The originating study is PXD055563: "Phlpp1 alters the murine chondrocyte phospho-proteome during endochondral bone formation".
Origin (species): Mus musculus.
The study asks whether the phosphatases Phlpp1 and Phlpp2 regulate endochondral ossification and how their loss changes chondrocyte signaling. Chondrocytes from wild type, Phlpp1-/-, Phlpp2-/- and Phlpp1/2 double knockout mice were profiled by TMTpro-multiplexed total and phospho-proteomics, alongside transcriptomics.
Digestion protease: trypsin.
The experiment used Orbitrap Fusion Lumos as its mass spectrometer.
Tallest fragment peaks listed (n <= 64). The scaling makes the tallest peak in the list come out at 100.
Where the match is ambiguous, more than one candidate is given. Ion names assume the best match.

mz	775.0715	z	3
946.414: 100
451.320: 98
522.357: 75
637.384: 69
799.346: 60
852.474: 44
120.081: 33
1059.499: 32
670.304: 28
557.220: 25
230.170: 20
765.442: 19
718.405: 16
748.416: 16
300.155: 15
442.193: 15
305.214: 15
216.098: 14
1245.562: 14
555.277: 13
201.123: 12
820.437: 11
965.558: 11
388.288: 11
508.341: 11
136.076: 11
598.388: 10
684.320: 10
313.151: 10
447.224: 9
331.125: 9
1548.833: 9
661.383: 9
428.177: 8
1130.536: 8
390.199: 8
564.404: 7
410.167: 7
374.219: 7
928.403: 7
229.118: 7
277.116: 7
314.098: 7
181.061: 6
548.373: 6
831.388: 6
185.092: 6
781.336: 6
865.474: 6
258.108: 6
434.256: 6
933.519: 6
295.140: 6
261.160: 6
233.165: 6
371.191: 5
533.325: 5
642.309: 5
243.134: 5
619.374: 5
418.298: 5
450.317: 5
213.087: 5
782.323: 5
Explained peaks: 451.320 (y1 +K(+304.21)); 522.357 (y2 +A); 637.384 (y3 +D); 765.442 (y4 +Q); 852.474 (y5 +S); 965.558 (y6 +L); 213.087 (b2 +DP); 428.177 (b4 +SQ); 557.220 (b5 +E); 670.304 (b6 +L); 799.346 (b7 +E); 946.414 (b8 +F); 1059.499 (b9 +I); 1130.536 (b10 +A); 1245.562 (b11 +D); 619.374 (y3-H2O); 748.416 (y4-NH3); 374.219 (y4-H2O^2); 410.167 (b4-H2O); 781.336 (b7-H2O); 782.323 (b7-NH3); 928.403 (b8-H2O); 185.092 (a2); 642.309 (a6); 201.123 (internal LS); 216.098 (internal SQ); 229.118 (internal DI); 233.165 (internal FI-CO); 243.134 (internal EL); 258.108 (internal QE); 261.160 (internal FI); 277.116 (internal EF); 295.140 (internal PSQ-H2O); 300.155 (internal IAD); 313.151 (internal PSQ); 331.125 (internal SQD); 371.191 (internal QEL); 390.199 (internal LEF); 442.193 (internal PSQE); 447.224 (internal FIAD); 555.277 (internal PSQEL); 684.320 (internal PSQELE); 120.081 (imm F); 305.214 (cleaved tag)
Ranked matches:
1) DPSQELEFIADILSQDAK(+304.21)	confident
Modified residues: a TMTpro tag on K18
Calculated monoisotopic mass: 2322.1916 Da
Precursor mass error: +0.5 ppm
Intensity explained: 83%
Bonds covered: 15 of 17
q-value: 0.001
Protein: Protein farnesyltransferase/geranylgeranyltransferase type-1 subunit alpha (Fnta, Q61239)
Taxon: Mus musculus
Observed mass: 2322.193 Da
Stretches of unproven order: D1-P2, S3-Q4